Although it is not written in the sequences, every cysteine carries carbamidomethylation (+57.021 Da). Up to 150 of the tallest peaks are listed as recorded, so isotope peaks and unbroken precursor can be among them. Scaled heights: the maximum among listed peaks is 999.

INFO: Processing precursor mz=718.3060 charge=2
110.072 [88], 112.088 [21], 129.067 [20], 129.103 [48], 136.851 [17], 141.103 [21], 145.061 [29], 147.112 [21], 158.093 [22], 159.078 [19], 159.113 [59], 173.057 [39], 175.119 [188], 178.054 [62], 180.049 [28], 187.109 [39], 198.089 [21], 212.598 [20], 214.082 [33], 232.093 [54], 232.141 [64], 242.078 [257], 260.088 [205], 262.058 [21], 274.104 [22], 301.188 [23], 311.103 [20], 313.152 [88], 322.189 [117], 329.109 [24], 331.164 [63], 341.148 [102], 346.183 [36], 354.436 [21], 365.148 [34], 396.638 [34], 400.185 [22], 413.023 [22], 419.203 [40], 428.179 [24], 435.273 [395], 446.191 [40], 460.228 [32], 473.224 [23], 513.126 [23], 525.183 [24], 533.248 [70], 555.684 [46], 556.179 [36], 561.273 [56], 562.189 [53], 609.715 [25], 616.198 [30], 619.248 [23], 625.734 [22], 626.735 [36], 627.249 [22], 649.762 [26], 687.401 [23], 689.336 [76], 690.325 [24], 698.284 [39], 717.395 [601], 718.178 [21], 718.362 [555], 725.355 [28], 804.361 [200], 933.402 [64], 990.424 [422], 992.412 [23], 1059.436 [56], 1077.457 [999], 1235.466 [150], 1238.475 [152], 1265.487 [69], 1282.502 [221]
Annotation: y1 = 175.119 | y2 = 232.141 | y3 = 346.183 | y4 = 460.228 | y5 = 561.273 | y6 = 689.336 | y7 = 804.361 | y8 = 933.402 | y9 = 990.424 | y10 = 1077.457 | b2 = 173.057 | b3 = 260.088 | b5 = 446.191 | y1-NH3 = 158.093 | y10-H2O = 1059.436 | b3-H2O = 242.078 | b4-H2O = 341.148 | b5-H2O = 428.179 | a2 = 145.061 | a3 = 232.093 | int. SV-CO = 159.113 | int. SV = 187.109 | int. SGE = 274.104 | int. GSVS = 331.164 | R-NH3 immonium = 112.088
Best candidate: N[+0.9840]GSVSGEDQTNNGR (prob. 0.98)
PTMs: deamidation on N1
Molecular formula: C53H86N20O27
Calculated monoisotopic mass: 1434.5971 Da
Precursor mass error: +0.2 ppm
Explained intensity: 47%
Measured neutral mass: 1434.597 Da

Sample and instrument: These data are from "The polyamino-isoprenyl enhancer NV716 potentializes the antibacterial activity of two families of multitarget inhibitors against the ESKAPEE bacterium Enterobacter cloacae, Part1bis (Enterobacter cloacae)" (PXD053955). Biological source: Enterobacter cloacae. Sample details: strain: ATCC 23355; material: cell lysate; extract: streptavidin enrichment of click-labelled proteins. Proteins were cut into peptides with trypsin. Acquisition instrument: Q Exactive Plus. Fragment m/z values are singly charged equivalents where a charge could be assigned, and as recorded otherwise.